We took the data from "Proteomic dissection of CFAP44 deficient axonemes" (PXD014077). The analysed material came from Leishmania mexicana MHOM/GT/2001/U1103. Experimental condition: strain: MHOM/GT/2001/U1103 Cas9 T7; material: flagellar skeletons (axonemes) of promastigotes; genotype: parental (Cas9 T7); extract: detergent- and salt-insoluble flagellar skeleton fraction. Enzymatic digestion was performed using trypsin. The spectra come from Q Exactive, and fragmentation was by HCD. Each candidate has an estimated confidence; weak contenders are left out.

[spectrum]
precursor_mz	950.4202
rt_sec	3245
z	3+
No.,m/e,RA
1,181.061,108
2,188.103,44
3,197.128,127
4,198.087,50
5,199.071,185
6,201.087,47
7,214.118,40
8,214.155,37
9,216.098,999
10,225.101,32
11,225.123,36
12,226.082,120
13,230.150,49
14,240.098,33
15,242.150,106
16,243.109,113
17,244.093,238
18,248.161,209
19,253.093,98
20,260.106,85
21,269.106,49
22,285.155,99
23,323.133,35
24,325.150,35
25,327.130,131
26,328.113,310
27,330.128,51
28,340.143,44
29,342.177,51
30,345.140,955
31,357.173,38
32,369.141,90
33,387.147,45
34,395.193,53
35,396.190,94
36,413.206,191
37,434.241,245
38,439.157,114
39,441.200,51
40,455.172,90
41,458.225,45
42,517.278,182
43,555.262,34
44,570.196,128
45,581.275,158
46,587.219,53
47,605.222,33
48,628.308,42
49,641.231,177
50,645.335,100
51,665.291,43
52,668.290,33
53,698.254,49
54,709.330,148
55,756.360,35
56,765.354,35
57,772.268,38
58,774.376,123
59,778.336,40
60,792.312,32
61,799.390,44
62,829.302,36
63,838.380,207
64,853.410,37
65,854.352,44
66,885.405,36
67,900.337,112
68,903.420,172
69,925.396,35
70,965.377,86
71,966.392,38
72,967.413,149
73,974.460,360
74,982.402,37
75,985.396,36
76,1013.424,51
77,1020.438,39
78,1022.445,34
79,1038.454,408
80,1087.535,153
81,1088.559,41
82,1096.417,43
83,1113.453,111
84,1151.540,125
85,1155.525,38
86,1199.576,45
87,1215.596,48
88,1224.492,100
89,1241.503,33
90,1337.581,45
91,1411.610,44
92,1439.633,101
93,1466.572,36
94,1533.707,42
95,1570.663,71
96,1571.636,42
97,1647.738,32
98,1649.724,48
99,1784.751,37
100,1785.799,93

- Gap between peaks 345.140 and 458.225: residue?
  Gap: 113.085 | Match: leucine or isoleucine (L/I) | Residue mass: 113.084

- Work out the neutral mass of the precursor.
  Take the m/z, subtract 1.00728, multiply what remains by 3, and you get 2848.239 Da.

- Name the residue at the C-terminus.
  Lysine [K].

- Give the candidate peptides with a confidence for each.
  TNEIQNVAMHDGEMQIAEEQM(+15.99)WTK, probability 99%

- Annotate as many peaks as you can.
  * 188.10 = a2
* 198.09 = b2-H2O
* 199.07 = b2-NH3
* 201.09 = int AE
* 214.12 = int NV
* 214.16 = int IQ-CO
* 216.10 = b2
* 226.08 = int NE-H2O
* 230.15 = y2-H2O
* 242.15 = int IQ
* 243.11 = int QN
* 244.09 = int NE
* 248.16 = y2
* 253.09 = int HD
* 260.11 = int MQ
* 269.11 = int MH
* 285.16 = int NVA
* 327.13 = b3-H2O
* 328.11 = b3-NH3
* 330.13 = int AEE
* 340.14 = int AMH
* 342.18 = int QNV
* 345.14 = b3
* 434.24 = y3
* 439.16 = int HDGE
* 441.20 = b4-NH3
* 455.17 = int AMHD
* 458.23 = b4
* 517.28 = y4-CH4SO
* 581.28 = y4
* 645.34 = y5-CH4SO
* 709.33 = y5
* 774.38 = y6-CH4SO
* 799.39 = b7
* 838.38 = y6
* 853.41 = b8-NH3
* 903.42 = y7-CH4SO
* 967.41 = y7
* 974.46 = y8-CH4SO
* 1020.44 = y8-H2O
* 1038.45 = y8
* 1087.54 = y9-CH4SO
* 1151.54 = y9
* 1215.60 = y10-CH4SO
* 1439.63 = b13
* 1570.66 = b14
* 1647.74 = y14-CH4SO

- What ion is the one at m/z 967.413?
  The ion y7 accounts for m/z 967.413: the last 7 residues (EEQMWTK), charge 1+.